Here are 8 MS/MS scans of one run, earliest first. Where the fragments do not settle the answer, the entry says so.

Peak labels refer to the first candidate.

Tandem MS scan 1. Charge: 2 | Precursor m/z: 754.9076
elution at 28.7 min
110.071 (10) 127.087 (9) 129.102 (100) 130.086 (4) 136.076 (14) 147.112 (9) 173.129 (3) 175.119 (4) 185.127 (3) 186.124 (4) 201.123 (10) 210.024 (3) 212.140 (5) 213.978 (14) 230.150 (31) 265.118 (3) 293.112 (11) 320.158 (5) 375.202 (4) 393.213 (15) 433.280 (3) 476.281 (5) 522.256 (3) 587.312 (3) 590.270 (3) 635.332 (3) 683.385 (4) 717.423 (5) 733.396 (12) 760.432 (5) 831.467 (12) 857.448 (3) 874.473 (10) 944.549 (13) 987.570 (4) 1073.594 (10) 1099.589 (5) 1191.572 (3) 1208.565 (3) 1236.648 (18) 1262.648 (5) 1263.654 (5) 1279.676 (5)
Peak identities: 147.112 [y1 +K], 476.281 [y4 +TGK(carb)], 760.432 [y7 +GVQ], 874.473 [y8 +N], 987.570 [y9 +L], 1279.676 [y11 +YE], 230.150 [b2 +TK], 393.213 [b3 +Y], 522.256 [b4 +E], 635.332 [b5 +L], 375.202 [b6(2+) +N], 129.102 [y1-H2O], 130.086 [y1-NH3], 587.312 [y5-NH3], 857.448 [y8-NH3], 1099.589 [y10-NH3], 1262.648 [y11-NH3], 212.140 [b2-H2O], 136.076 [Imm-Y], 1263.654 [y11-NH3 M+1]
Match: TKYELNGVQTGK(carb)K [0.70]; alternatively other [0.30]

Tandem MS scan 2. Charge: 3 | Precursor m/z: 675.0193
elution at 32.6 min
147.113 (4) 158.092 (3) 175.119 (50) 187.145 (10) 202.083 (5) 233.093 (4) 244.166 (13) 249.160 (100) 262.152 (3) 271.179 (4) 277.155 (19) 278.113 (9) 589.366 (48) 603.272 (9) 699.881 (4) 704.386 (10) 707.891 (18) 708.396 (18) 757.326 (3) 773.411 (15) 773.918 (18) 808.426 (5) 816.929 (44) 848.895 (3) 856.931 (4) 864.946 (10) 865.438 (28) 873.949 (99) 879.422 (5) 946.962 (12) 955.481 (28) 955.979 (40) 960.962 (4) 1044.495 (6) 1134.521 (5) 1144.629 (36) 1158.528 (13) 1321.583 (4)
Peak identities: 175.119 [y1 +R], 589.366 [y5], 704.386 [y6 +D], 1144.629 [y10], 707.891 [y12(2+) +NR], 773.411 [y13(2+) +M], 816.929 [y14(2+) +S], 873.949 [y15(2+) +N], 955.481 [y16(2+) +Y], 277.155 [b2 +LY], 879.422 [b7], 158.092 [y1-NH3], 271.179 [y2-NH3], 864.946 [y15-H2O(2+)], 865.438 [y15-NH3(2+)], 946.962 [y16-NH3(2+)], 249.160 [a2], 202.083 [int. NS], 278.113 [int. YN], 708.396 [y12(2+) M+1], 773.918 [y13(2+) M+1], 955.979 [y16(2+) M+1]
Match: LYNSMNRPGTK(cam)DSTLIR [0.70]; alternatively other [0.30]

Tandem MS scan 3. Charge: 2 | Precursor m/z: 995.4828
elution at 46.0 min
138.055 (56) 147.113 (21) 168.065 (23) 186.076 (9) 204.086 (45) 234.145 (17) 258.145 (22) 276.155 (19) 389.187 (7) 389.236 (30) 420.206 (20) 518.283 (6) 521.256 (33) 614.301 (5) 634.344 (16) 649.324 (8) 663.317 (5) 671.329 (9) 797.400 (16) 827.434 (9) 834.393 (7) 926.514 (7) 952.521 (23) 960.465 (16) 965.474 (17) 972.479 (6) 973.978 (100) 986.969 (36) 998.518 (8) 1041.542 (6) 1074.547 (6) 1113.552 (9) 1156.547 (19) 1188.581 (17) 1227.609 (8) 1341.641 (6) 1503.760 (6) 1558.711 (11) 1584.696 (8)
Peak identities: 147.113 [y1 +K], 276.155 [y2 +E], 389.236 [y3 +L], 518.283 [y4 +E], 649.324 [y5 +M], 834.393 [y7 +AN], 827.434 [b6], 926.514 [b7 +V], 1041.542 [b8 +D], 1156.547 [b9 +D], 1227.609 [b10 +A], 614.301 [b10(2+)], 1341.641 [b11 +N], 671.329 [b11(2+)], 258.145 [y2-H2O], 1584.696 [b13-NH3], 986.969 [precursor-NH3(2+)]
Match: RK(carb)LQEEVDDANMELEK [0.85]; alternatively other [0.15]
Mods: carbamylation on K2
Precursor error: +1.9 ppm
Matched intensity: 33%
Protein's organism: Dreissena polymorpha

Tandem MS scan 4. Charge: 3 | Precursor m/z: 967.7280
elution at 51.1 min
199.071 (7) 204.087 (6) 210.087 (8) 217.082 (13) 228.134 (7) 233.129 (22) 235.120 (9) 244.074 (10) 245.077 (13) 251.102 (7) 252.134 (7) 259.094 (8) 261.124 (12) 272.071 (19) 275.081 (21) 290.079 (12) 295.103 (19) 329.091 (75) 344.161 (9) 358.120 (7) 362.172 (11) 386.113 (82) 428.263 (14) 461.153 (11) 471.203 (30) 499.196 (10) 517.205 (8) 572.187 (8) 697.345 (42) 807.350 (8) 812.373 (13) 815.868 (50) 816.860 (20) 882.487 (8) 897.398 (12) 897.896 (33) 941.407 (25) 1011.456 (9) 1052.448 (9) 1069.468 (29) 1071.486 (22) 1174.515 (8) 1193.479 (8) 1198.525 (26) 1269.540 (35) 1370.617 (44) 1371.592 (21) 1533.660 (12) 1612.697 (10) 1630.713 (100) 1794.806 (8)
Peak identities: 697.345 [y5], 812.373 [y6 +D], 941.407 [y7 +E], 471.203 [y7(2+)], 1069.468 [y8 +Q], 1198.525 [y9 +E], 1269.540 [y10 +A], 1370.617 [y11 +T], 1533.660 [y12 +Y], 1630.713 [y13 +P], 815.868 [y13(2+)], 897.398 [y14(2+) +Y], 290.079 [b2 +EC(cam)], 517.205 [b5 +GGL], 1052.448 [y8-NH3], 1612.697 [y13-H2O], 807.350 [y13-NH3(2+)], 272.071 [b2-H2O], 329.091 [b3-H2O], 386.113 [b4-H2O], 499.196 [b5-H2O], 199.071 [int. ES-H2O], 217.082 [int. ES], 228.134 [int. GGL], 233.129 [int. YP-CO], 245.077 [int. ED], 259.094 [int. EE], 261.124 [int. YP], 275.081 [int. C(cam)GG], 344.161 [int. PYT-H2O], 362.172 [int. PYT], 461.153 [int. SEED], 897.896 [y14(2+) M+1]
Match: EC(cam)GGLESEEDYPYTAEQEDSC(cam)RFK via the M+2 peak [0.99]
Mods: carbamidomethylation on C2 and carbamidomethylation on C21
Matched intensity: 80%
Protein's organism: Dreissena polymorpha

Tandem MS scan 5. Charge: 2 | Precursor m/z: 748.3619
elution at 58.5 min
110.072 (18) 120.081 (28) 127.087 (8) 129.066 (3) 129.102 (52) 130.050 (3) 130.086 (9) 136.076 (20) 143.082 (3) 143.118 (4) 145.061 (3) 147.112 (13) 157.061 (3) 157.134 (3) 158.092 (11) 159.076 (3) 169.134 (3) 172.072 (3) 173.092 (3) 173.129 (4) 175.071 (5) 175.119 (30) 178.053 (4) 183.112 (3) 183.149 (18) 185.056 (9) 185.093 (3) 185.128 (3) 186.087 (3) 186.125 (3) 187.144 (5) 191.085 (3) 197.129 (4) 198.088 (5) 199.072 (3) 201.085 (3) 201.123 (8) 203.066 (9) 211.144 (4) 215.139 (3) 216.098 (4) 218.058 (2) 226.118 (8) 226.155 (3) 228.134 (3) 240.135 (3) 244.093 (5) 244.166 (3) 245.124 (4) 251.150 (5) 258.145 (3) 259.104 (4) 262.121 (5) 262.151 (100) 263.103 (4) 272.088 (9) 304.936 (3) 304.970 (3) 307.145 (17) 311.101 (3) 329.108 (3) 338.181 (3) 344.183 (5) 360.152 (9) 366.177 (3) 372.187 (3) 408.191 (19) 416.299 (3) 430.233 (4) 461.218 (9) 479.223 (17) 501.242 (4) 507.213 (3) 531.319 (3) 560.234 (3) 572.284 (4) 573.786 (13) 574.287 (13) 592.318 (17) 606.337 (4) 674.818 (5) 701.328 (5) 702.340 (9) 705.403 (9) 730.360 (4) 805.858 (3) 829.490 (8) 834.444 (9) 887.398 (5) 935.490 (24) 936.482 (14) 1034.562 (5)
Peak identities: 147.112 [y1 +K], 307.145 [y2 +C(cam)], 408.191 [y3 +T], 479.223 [y4 +A], 592.318 [y5 +L], 705.403 [y6 +I], 834.444 [y7 +E], 935.490 [y8 +T], 1034.562 [y9 +V], 203.066 [b2 +DS], 560.234 [b6], 129.102 [y1-H2O], 130.086 [y1-NH3], 461.218 [y4-H2O], 185.056 [b2-H2O], 272.088 [b3-H2O], 329.108 [b4-H2O], 175.071 [a2], 259.104 [int. SGN], 344.183 [int. TEI], 372.187 [int. GNVT]
Match: DSSGNVTEILATC(cam)K via the M+1 peak [0.99]
Mods: carbamidomethylation on C13
Matched intensity: 33%

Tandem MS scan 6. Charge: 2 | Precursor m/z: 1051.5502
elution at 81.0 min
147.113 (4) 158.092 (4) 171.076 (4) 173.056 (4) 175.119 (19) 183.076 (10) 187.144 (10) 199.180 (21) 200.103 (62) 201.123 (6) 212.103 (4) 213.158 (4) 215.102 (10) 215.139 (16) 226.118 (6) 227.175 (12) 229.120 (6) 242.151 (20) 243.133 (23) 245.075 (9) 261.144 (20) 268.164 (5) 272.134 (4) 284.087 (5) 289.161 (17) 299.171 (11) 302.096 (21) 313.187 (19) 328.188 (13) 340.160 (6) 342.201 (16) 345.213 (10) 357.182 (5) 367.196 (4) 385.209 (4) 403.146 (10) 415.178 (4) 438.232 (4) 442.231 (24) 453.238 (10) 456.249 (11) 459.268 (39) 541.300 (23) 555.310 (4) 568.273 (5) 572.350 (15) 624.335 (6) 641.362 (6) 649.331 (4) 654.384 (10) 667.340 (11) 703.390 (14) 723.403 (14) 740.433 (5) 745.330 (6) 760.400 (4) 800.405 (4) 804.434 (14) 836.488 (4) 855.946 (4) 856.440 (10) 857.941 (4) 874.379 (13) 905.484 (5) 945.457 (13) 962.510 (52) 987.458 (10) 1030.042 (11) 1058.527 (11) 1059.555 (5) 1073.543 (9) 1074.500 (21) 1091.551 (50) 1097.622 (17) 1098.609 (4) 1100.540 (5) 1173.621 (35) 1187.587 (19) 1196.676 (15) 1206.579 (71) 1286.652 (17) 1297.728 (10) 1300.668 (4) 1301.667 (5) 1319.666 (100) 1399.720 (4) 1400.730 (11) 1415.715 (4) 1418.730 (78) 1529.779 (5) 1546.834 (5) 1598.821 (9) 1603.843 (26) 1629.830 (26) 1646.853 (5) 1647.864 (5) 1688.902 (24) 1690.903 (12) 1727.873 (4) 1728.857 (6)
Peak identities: 261.144 [y2 +LE], 200.103 [b2 +AQ], 313.187 [b3 +I], 442.231 [b4 +E], 541.300 [b5 +V], 654.384 [b6 +L], 1097.622 [b10], 1196.676 [b11 +V], 1297.728 [b12 +T], 1598.821 [b15 +EGD], 1727.873 [b16 +E], 243.133 [y2-H2O], 183.076 [b2-NH3], 723.403 [b7-H2O], 836.488 [b8-H2O]
Match: AQIEVLSLKDVTEGDELLE via the M+1 peak [0.99]
Mods: none
Matched intensity: 19%
Protein's organism: Dreissena polymorpha

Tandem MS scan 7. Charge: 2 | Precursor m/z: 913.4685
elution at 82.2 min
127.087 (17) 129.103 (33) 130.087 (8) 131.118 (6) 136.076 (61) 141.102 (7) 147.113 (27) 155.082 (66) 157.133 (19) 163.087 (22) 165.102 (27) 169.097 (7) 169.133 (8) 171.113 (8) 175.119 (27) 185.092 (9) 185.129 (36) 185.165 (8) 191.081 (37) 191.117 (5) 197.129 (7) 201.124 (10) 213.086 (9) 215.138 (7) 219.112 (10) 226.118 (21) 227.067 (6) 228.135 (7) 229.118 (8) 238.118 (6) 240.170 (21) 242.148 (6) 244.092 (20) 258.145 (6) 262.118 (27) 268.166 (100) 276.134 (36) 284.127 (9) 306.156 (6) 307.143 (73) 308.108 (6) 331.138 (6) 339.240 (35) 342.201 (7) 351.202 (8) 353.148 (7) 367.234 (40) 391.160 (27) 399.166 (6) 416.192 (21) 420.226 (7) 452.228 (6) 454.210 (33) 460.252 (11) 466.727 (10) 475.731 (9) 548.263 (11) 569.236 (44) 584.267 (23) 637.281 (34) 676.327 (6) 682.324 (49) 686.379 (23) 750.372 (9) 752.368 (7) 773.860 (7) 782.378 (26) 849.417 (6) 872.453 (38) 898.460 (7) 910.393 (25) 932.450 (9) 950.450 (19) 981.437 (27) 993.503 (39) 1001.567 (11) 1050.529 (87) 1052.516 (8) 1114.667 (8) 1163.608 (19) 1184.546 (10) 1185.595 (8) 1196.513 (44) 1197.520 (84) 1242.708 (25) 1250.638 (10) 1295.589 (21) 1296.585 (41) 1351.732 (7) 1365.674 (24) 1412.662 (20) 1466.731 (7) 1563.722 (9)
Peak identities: 147.113 [y1 +K], 307.143 [y2 +C(cam)], 454.210 [y3 +F], 569.236 [y4 +D], 682.324 [y5 +L], 993.503 [y8 +PTI], 1050.529 [y9 +G], 1163.608 [y10 +L], 1250.638 [y11 +S], 1365.674 [y12 +D], 185.129 [b2 +LA], 460.252 [b4 +FQ], 129.103 [y1-H2O], 130.087 [y1-NH3], 157.133 [a2], 258.145 [int. SLG], 268.166 [int. LGP], 342.201 [int. ILD], 391.160 [int. FQD]
Match: LAFQDSLGPTILDFC(cam)K via the M+1 peak [0.99]
Mods: carbamidomethylation on C15
Matched intensity: 34%
Protein's organism: Dreissena polymorpha

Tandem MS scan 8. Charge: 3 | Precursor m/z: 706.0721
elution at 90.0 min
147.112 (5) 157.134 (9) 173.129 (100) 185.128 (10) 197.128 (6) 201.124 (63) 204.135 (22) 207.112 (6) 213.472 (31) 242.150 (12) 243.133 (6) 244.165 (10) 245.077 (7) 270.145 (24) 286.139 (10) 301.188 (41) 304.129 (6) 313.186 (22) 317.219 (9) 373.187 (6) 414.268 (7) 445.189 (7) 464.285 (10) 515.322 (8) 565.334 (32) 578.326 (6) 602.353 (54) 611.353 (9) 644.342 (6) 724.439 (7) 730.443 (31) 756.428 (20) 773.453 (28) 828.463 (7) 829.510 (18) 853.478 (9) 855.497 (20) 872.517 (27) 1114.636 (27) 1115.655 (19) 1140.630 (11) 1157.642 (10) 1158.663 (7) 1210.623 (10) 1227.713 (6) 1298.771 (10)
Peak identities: none made
Match: unassigned

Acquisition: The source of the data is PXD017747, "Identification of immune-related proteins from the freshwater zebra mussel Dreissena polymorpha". The sample was prepared from Dreissena polymorpha. The study looks for immune proteins of the zebra mussel Dreissena polymorpha by exposing pooled hemolymph ex vivo for 4 h to the protozoan Cryptosporidium parvum or to RNA poly I:C (a virus mimic), against unexposed controls. Hemocytes and plasma were analysed separately by label-free shotgun proteomics, with five replicates per condition and compartment. The enzyme used for digestion was trypsin. Spectra were acquired on Q Exactive HF.